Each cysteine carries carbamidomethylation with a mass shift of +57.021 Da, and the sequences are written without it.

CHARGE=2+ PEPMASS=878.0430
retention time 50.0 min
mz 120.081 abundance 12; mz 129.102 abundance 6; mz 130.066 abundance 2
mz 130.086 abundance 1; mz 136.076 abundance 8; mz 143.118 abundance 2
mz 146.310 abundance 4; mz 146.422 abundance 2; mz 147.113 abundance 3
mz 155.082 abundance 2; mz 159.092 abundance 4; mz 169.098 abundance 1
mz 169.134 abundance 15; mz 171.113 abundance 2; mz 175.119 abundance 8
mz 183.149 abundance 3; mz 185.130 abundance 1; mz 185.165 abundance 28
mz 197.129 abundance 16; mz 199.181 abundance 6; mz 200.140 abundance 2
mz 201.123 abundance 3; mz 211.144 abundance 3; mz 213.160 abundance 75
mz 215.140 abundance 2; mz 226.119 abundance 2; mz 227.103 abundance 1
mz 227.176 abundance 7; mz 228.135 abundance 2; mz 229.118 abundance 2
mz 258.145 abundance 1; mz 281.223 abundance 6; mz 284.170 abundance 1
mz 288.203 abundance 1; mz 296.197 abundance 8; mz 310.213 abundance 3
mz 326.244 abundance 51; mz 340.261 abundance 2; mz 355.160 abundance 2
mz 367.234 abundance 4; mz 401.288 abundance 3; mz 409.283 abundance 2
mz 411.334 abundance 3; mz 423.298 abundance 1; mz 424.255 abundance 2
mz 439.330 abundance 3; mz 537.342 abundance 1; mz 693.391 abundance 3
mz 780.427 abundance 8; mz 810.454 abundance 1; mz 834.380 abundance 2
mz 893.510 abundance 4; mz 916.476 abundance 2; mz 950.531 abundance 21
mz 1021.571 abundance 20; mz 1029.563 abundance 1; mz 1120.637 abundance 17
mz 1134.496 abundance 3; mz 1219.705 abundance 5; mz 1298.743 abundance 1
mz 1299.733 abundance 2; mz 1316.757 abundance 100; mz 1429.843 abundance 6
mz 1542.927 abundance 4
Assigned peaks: 136.08 [Y immonium]; 143.12 [int VA-CO]; 169.13 [int PV-CO]; 171.11 [int VA]; 175.12 [y1]; 183.15 [int LP-CO]; 185.17 [a2]; 197.13 [int PV]; 199.18 [int IL-CO]; 201.12 [int IS]; 211.14 [int LP]; 213.16 [b2]; 227.18 [int IL]; 228.14 [int VAG]; 258.15 [int GIS]; 288.20 [y2]; 296.20 [int PVV]; 310.21 [int LPV]; 326.24 [b3]; 340.26 [int ILL]; 367.23 [int PVVA]; 401.29 [y3]; 409.28 [int LPVV]; 411.33 [a4]; 423.30 [int LLPV]; 424.26 [int PVVAG]; 439.33 [b4]; 537.34 [int PVVAGI]; 693.39 [y5]; 780.43 [y6]; 893.51 [y7]; 950.53 [y8]; 1021.57 [y9]; 1120.64 [y10]; 1219.71 [y11]; 1298.74 [y12-H2O]; 1299.73 [y12-NH3]; 1316.76 [y12]; 1429.84 [y13]; 1542.93 [y14]
Hits:
* VILLPVVAGISYEIIR, 90%
* VLLLPVVAGISYELIR, 5%
These differ only by I and L, which have the same mass.
Chemical formula: C84H143N19O21
Error: +0.5 ppm
Intensity explained: 87%
Bond coverage: 13 of 15
Observed mass: 1754.071 Da
Order not fixed by the main ion series: V1-I2, Y12-E13

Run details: The digesting enzyme was trypsin. Acquisition details: instrument Q Exactive HF, fragmentation HCD.